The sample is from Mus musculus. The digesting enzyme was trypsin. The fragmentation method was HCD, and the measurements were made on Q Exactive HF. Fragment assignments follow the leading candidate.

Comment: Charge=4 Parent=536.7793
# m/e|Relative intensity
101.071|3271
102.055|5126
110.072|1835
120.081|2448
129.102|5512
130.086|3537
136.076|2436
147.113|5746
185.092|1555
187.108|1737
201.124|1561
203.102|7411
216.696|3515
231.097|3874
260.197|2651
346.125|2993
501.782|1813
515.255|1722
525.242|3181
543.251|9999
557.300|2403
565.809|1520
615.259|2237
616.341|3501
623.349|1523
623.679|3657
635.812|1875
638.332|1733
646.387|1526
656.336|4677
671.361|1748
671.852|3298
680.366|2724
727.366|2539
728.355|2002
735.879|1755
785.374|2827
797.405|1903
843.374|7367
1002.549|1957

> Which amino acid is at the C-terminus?
Lysine, K.

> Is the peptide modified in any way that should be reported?
The answer is no.

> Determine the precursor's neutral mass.
2143.088 Da [(m/z − 1.00728) × 4].

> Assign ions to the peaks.
543.251 is b(4)+, 147.113 is y(1)+, 129.102 is y(1)-H2O+, 102.055 is a(1)+, 656.336 is b(5)+, 130.086 is y(1)-NH3+, 616.341 is y(10)++, 671.852 is y(11)-NH3++, 101.071 is imm(Q), 525.242 is b(4)-H2O+, 785.374 is b(6)+, 680.366 is y(11)++, 260.197 is y(2)+, 557.300 is y(9)-NH3++, 1002.549 is y(8)+, 501.782 is y(8)++, 735.879 is y(12)-H2O++, 671.361 is y(11)-H2O++, 638.332 is b(5)-H2O+, 515.255 is a(4)+, 646.387 is y(5)+, 565.809 is y(9)++

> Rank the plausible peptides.
1. ERQELEQTQNELTRELK (confidence 99%)

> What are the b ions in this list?
b4, b5 and b6.

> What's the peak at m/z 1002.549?
m/z 1002.549 is y(8)+: the last 8 residues (NELTRELK), charge 1+.